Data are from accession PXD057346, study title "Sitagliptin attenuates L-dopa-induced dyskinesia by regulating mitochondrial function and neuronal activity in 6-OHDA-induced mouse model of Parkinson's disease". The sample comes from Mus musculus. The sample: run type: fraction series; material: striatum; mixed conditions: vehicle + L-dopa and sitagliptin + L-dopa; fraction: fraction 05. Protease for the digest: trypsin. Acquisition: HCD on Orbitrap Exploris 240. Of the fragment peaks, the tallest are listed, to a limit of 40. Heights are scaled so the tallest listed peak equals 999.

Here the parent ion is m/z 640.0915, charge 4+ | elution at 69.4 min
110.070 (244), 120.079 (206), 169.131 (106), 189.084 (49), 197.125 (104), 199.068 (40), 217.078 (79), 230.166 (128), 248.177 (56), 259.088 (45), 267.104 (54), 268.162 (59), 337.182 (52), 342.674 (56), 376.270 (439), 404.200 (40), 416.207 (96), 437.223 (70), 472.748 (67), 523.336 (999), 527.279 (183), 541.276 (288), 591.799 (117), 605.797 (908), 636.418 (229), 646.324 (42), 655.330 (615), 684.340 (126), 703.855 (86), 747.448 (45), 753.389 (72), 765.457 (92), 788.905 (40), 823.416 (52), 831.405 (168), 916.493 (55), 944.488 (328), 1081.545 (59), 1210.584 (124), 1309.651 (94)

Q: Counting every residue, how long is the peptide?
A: Residue count: 18.

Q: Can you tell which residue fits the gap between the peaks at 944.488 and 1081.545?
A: The spacing comes out at 137.057. That corresponds to histidine (H), residue mass 137.059.

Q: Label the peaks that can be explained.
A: imm. H = 110.070, imm. F = 120.079, int VP-CO = 169.131, int SE-CO = 189.084, int VP = 197.125, int SE-H2O = 199.068, int SE = 217.078, whole tag = 230.166, int EE = 259.088, int HE = 267.104, int PVA = 268.162, b4^2 = 342.674, y1 = 376.270, b8^3 = 404.200, b5^2 = 416.207, b9^3 = 437.223, b6^2 = 472.748, y2 = 523.336, b7^2 = 541.276, b8^2 = 605.797, y3 = 636.418, b9-H2O^2 = 646.324, b9^2 = 655.330, b4 = 684.340, b10^2 = 703.855, y4-H2O = 747.448, b11^2 = 753.389, y4 = 765.457, b12^2 = 788.905, b13-H2O^2 = 823.416, b5 = 831.405, a6 = 916.493, b6 = 944.488, b7 = 1081.545, b8 = 1210.584, b9 = 1309.651

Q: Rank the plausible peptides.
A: (tmt)-STHEFLHEVPVASEEIFK(tmt) (99%)

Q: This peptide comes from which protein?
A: Vacuolar protein sorting-associated protein 16 homolog (Vps16, Q920Q4), residues 322 to 339.

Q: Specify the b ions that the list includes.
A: b4, b5, b6, b7, b8, b9, b10, b11 and b12.

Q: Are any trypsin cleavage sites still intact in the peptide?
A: It has none.

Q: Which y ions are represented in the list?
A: y1, y2, y3 and y4.